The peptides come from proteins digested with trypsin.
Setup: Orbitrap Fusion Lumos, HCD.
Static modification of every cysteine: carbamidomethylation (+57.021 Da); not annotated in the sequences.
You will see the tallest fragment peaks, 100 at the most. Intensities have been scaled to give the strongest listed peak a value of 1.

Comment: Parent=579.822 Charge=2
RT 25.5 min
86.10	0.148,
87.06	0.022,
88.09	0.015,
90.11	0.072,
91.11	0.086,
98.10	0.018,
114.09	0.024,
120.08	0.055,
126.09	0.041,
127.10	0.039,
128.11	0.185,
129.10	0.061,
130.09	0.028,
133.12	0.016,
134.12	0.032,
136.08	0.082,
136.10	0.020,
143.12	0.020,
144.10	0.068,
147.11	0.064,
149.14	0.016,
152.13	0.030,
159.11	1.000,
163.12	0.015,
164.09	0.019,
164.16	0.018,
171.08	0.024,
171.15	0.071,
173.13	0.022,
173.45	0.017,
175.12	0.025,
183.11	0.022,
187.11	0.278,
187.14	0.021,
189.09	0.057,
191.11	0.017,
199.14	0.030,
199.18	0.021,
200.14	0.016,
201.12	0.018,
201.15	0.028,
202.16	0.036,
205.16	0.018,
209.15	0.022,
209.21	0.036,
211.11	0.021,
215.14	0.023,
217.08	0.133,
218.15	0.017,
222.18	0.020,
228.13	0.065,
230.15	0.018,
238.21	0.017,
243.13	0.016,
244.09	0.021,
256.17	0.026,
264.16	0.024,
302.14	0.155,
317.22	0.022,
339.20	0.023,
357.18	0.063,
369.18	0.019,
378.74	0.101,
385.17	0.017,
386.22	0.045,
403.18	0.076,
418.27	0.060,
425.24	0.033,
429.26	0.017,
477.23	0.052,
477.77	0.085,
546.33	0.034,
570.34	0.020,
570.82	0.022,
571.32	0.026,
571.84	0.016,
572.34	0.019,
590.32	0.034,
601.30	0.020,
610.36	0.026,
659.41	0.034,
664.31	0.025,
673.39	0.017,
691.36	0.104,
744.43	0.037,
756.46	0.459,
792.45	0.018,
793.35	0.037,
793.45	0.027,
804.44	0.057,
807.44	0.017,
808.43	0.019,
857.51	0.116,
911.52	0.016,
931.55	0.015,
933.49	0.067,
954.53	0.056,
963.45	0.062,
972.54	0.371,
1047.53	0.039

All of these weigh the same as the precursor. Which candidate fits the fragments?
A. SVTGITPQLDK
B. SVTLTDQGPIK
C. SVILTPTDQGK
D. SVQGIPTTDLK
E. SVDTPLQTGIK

E, SVDTPLQTGIK. Series b and y, matched ions: 3 for A, 3 for B, 3 for C, 3 for D and 13 for E.

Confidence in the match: very strong
Labelled peaks: 147.11 -> y1, 317.22 -> y3, 418.27 -> y4, 546.33 -> y5, 659.41 -> y6, 756.46 -> y7, 378.74 -> y7^2, 857.51 -> y8, 429.26 -> y8^2, 972.54 -> y9, 187.11 -> b2, 302.14 -> b3, 403.18 -> b4, 129.10 -> y1-H2O, 130.09 -> y1-NH3, 954.53 -> y9-H2O, 477.77 -> y9-H2O^2, 385.17 -> b4-H2O, 159.11 -> a2, 570.82 -> precursor-H2O^2, 189.09 -> int(DT-CO), 217.08 -> int(DT), 339.20 -> int(PLQ), 610.36 -> int(PLQTGI), 86.10 -> imm. L/I, 571.32 -> precursor-H2O^2 13C